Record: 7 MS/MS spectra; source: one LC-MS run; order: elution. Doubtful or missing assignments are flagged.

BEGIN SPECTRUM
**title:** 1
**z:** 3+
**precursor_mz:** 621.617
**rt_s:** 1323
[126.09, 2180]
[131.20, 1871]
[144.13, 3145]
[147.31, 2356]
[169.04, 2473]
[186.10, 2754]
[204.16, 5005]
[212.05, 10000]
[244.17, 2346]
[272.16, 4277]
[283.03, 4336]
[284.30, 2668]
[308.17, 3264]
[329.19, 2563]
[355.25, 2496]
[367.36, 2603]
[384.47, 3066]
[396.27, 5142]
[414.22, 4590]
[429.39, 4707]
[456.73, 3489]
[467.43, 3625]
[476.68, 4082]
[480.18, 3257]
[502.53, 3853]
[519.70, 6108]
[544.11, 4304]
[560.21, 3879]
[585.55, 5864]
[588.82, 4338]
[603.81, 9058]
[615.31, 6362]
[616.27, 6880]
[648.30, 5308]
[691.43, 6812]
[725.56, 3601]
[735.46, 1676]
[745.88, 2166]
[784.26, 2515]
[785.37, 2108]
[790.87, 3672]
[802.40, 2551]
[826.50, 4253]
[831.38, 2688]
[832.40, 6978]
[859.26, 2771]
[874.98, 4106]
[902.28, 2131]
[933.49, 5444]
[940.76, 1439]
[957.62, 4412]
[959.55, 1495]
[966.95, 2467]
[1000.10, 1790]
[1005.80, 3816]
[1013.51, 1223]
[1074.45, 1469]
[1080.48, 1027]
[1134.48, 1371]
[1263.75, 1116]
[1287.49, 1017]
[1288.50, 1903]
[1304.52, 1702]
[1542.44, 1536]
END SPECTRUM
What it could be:
#1 NPALSSC[+57.0215]EATGC[+57.0215]GEK[+57.0215]PK (toss-up, 60%)
#2 NPALSSC[+57.0215]EATGC[+57.0215]GE[+57.0215]KPK (long shot, 5%)
#3 NPALSSC[+57.0215]EATGC[+57.0215]GEKPK[+57.0215] (long shot, 5%)
Observed mass: 1861.829 Da
Matched peaks, taking the likeliest candidate: 147.31 [y1] | 244.17 [y2] | 429.39 [y3] | 615.31 [y5] | 308.17 [y5 2+] | 832.40 [y7] | 933.49 [y8] | 467.43 [y8 2+] | 502.53 [y9 2+] | 790.87 [y14 2+] | 826.50 [y15 2+] | 874.98 [y16 2+] | 212.05 [b2] | 283.03 [b3] | 396.27 [b4] | 456.73 [b9-H2O 2+] | 1013.51 [b10-H2O] | 1287.49 [b13-H2O] | 1288.50 [b13-NH3] | 831.38 [a8] | 859.26 [b8 or b16 2+]

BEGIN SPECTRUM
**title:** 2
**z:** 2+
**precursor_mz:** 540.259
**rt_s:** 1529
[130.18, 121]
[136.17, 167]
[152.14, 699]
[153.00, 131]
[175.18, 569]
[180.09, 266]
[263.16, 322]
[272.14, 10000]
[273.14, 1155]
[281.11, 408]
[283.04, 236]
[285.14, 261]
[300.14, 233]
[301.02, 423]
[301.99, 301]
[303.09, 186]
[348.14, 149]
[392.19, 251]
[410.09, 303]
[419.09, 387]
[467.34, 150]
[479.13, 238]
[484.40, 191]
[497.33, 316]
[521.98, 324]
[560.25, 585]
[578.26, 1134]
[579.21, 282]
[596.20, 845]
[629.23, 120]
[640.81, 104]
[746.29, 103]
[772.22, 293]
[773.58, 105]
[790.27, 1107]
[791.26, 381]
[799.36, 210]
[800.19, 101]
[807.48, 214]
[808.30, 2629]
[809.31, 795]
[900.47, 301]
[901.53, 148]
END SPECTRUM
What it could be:
#1 [+42.0106]-HTESVPDPR (very likely, 85%)
Mods: acetylation on the N-terminus | Intensity explained: 78% | Observed mass: 1078.503 Da
Matched peaks: 175.18 [y1] | 272.14 [y2] | 799.36 [y7] | 900.47 [y8] | 180.09 [b1] | 281.11 [b2] | 410.09 [b3] | 497.33 [b4] | 596.20 [b5] | 808.30 [b7] | 263.16 [b2-H2O] | 392.19 [b3-H2O] | 479.13 [b4-H2O] | 578.26 [b5-H2O] | 790.27 [b7-H2O] | 152.14 [a1] | 579.21 [b5-H2O isotope] | 791.26 [b7-H2O isotope] | 800.19 [y7 isotope] | 809.31 [b7 isotope] | 901.53 [y8 isotope]

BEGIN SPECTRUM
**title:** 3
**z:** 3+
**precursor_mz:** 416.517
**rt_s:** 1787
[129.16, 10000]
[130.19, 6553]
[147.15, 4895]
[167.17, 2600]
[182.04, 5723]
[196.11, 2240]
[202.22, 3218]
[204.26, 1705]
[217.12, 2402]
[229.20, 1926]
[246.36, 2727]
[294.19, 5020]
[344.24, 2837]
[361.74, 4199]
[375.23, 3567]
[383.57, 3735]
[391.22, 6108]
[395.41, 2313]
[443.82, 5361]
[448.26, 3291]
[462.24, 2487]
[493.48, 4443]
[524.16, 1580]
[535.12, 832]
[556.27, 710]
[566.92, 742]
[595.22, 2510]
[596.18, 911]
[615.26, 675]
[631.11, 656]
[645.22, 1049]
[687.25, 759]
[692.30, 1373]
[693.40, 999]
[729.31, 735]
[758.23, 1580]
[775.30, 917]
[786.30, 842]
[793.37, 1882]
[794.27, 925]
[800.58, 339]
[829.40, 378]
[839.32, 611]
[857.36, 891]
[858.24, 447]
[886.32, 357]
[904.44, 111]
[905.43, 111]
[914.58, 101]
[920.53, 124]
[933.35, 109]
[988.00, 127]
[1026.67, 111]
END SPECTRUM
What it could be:
#1 DM[+15.9949]VH[+57.0215]DDAPFK (likely, 70%)
Observed mass: 1246.529 Da
Matched peaks: 147.15 [y1] | 294.19 [y2] | 391.22 [y3] | 196.11 [y3 2+] | 462.24 [y4] | 692.30 [y6] | 886.32 [y7] | 443.82 [y7 2+] | 493.48 [y8 2+] | 566.92 [y9 2+] | 556.27 [b4] | 786.30 [b6] | 857.36 [b7] | 129.16 [y1-H2O] | 839.32 [b7-H2O] | 858.24 [b7 isotope]

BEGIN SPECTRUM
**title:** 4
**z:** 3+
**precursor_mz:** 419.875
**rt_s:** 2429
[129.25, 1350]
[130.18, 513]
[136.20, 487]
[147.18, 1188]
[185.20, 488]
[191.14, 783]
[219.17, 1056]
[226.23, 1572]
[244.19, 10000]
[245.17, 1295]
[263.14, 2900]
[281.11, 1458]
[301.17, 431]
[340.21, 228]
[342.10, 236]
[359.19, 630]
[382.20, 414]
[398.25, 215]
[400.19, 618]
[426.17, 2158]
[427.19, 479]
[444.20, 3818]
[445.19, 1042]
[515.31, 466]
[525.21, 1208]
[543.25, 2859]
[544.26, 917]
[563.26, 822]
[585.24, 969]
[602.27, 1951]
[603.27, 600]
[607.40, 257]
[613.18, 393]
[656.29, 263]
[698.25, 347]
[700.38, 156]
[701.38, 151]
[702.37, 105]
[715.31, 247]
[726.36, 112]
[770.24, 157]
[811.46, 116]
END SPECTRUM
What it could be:
#1 [+42.0106]-THYVINEDPK (very likely, 90%)
Mods: acetylation on the N-terminus | Intensity explained: 78% | Observed mass: 1256.603 Da
Matched peaks: 147.18 [y1] | 244.19 [y2] | 359.19 [y3] | 602.27 [y5] | 715.31 [y6] | 281.11 [b2] | 444.20 [b3] | 543.25 [b4] | 656.29 [b5] | 226.23 [y2-H2O] | 342.10 [y3-NH3] | 585.24 [y5-NH3] | 263.14 [b2-H2O] | 426.17 [b3-H2O] | 525.21 [b4-H2O] | 515.31 [a4] | 136.20 [imm(Y)] | 427.19 [b3-H2O isotope] | 445.19 [b3 isotope] | 544.26 [b4 isotope] | 603.27 [y5 isotope]

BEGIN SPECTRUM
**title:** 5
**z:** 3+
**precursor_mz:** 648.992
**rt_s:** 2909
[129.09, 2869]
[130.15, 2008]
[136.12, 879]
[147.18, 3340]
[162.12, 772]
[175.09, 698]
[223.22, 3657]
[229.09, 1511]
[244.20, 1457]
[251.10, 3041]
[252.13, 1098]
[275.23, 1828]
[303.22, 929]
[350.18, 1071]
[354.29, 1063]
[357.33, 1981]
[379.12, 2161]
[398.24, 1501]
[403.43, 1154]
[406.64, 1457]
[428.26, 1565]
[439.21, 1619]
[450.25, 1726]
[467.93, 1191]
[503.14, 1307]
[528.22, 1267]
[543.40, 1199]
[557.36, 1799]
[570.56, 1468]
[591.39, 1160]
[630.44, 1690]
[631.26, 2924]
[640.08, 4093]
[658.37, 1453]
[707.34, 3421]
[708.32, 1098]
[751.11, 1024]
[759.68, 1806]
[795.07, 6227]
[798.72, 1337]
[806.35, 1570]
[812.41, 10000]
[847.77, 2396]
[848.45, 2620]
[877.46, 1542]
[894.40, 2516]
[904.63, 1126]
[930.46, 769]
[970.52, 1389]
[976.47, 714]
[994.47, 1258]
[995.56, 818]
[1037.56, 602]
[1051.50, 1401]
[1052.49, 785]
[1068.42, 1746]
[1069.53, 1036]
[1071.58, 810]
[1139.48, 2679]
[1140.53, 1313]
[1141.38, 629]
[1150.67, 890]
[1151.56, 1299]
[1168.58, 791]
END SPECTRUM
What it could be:
#1 HLVANNK[+27.9949]DMVHDDAPLK (very likely, 85%)
Mods: formylation on K7 | Intensity explained: 39% | Observed mass: 1943.954 Da
Matched peaks: 147.18 [y1] | 357.33 [y3] | 428.26 [y4] | 543.40 [y5] | 658.37 [y6] | 398.24 [y7 2+] | 894.40 [y8] | 798.72 [y14 2+] | 847.77 [y15 2+] | 904.63 [y16 2+] | 251.10 [b2] | 350.18 [b3] | 403.43 [b7 2+] | 1051.50 [b9] | 1150.67 [b10] | 759.68 [b13 2+] | 795.07 [b14 2+] | 129.09 [y1-H2O] | 631.26 [b6-H2O] | 223.22 [a2] | 1052.49 [b9 isotope]

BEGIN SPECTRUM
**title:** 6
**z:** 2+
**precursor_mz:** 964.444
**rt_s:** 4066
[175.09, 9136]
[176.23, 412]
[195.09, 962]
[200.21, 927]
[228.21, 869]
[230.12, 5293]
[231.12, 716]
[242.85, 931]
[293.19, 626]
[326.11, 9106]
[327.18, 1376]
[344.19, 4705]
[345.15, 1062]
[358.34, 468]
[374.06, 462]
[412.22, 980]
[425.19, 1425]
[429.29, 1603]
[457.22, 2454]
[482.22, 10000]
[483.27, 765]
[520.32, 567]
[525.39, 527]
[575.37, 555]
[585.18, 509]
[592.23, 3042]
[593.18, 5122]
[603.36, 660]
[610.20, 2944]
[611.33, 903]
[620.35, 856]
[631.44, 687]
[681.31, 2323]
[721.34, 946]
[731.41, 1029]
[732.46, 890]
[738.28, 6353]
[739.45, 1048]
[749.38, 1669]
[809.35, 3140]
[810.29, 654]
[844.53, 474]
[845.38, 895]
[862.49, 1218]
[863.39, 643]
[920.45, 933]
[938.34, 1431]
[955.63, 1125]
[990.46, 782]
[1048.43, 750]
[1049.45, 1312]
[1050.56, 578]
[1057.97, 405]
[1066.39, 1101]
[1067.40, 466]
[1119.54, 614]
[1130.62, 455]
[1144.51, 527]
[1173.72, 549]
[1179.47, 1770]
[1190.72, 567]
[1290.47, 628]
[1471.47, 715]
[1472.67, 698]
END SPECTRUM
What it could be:
#1 TQNIYELQEAGAQGVC[+47.9847]R (very likely, 90%)
Mods: trioxidation on C16 | Intensity explained: 80% | Observed mass: 1926.873 Da
Matched peaks: 175.09 [y1] | 326.11 [y2] | 425.19 [y3] | 482.22 [y4] | 610.20 [y5] | 681.31 [y6] | 738.28 [y7] | 809.35 [y8] | 938.34 [y9] | 1066.39 [y10] | 1179.47 [y11] | 230.12 [b2] | 344.19 [b3] | 457.22 [b4] | 620.35 [b5] | 749.38 [b6] | 862.49 [b7] | 990.46 [b8] | 1119.54 [b9] | 1190.72 [b10] | 592.23 [y5-H2O] | 920.45 [y9-H2O] | 1048.43 [y10-H2O] | 1049.45 [y10-NH3] | 1290.47 [y12-H2O] | 603.36 [b5-NH3] | 731.41 [b6-H2O] | 844.53 [b7-H2O] | 845.38 [b7-NH3] | 429.29 [a4] | 721.34 [a6 or y7-NH3] | 955.63 [precursor-H2O 2+] | 483.27 [y4 isotope] | 611.33 [y5 isotope] | 739.45 [y7 isotope] | 810.29 [y8 isotope] | 863.39 [b7 isotope] | 1050.56 [y10-NH3 isotope] | 1067.40 [y10 isotope]

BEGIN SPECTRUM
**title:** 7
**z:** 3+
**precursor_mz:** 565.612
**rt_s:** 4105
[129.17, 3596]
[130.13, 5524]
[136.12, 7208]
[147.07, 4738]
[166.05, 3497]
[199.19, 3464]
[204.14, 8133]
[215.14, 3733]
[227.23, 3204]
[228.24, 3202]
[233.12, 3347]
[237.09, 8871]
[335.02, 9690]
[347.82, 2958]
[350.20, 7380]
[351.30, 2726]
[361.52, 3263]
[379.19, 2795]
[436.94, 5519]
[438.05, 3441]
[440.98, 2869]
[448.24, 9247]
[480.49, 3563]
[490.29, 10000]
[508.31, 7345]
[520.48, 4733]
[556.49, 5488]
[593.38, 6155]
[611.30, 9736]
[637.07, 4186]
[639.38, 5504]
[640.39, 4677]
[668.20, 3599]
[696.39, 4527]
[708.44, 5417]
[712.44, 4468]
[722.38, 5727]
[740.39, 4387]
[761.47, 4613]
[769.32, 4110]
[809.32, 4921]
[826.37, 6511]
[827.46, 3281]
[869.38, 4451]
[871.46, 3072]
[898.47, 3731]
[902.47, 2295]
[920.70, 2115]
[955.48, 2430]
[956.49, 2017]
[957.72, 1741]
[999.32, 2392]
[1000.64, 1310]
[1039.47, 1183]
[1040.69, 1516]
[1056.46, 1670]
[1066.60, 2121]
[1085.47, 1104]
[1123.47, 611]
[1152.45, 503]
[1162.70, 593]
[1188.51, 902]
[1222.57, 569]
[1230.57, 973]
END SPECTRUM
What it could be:
#1 VHLSAMTENTYLM[+57.0215]K (likely, 75%)
Observed mass: 1693.814 Da
Matched peaks: 147.07 [y1] | 335.02 [y2] | 448.24 [y3] | 611.30 [y4] | 712.44 [y5] | 826.37 [y6] | 955.48 [y7] | 1056.46 [y8] | 237.09 [b2] | 350.20 [b3] | 508.31 [b5] | 639.38 [b6] | 740.39 [b7] | 869.38 [b8] | 1039.47 [y8-NH3] | 490.29 [b5-H2O] | 136.12 [imm(Y)] | 827.46 [y6 isotope]

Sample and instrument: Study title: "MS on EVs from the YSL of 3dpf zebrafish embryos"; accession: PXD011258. Sample: Danio rerio. Conditions of this sample: material: extracellular vesicles. The digestion used trypsin. Fragmentation by HCD; spectra measured on LTQ Orbitrap. Low-resolution MS/MS; allow 0.5 m/z on fragment masses.